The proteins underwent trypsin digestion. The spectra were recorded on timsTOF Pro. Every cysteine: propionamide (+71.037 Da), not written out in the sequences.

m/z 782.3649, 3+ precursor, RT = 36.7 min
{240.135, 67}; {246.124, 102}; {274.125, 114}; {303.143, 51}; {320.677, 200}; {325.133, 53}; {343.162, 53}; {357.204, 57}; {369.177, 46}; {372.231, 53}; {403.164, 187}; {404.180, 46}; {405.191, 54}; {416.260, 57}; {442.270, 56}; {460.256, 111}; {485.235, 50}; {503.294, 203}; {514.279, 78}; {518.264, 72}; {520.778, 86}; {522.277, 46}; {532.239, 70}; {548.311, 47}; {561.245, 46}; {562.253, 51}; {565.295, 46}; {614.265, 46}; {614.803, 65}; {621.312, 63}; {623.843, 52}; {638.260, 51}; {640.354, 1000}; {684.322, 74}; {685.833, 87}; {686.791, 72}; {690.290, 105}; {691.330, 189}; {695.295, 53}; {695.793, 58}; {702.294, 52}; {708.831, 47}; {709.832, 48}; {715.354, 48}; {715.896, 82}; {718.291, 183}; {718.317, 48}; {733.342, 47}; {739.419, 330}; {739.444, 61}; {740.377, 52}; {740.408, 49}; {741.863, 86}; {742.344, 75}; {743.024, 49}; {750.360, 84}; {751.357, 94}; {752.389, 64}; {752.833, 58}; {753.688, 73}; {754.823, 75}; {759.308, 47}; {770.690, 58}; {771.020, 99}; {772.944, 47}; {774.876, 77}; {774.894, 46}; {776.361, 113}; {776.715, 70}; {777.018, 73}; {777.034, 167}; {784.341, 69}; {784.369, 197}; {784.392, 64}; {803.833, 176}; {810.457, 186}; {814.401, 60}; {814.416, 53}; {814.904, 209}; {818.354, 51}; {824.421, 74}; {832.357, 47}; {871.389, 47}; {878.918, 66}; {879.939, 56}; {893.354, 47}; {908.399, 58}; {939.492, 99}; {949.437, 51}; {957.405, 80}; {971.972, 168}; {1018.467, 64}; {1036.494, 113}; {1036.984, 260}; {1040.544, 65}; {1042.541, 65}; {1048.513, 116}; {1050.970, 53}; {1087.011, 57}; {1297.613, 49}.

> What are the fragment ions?
y4+ (416.260), y5+ +S (503.294), y6+ +H (640.354), y6++ (320.677), y7+ +V (739.419), y8+ +A (810.457), y9+ +E (939.492), y10+ +T (1040.544), y10++ (520.778), y13++ +GGS (621.312), y14++ +E (685.833), y15++ +E (750.360), y16++ +K (814.401), y17++ +E (878.918), y18++ +W (971.972), y19++ +E (1036.494), y19+++ (691.330), b2+ +CV (274.125), b3+ +E (403.164), b5+ +WE (718.291), b14++ (803.833), b7-H2O+ (957.405), b12-NH3++ (695.295), b13-H2O++ (759.308), a2+ (246.124), a5+ (690.290), precursor-H2O+++ (776.361), b12-NH3++ isotope (695.793)

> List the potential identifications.
CVEWEKEEGGSTEAVHSGLAR - confident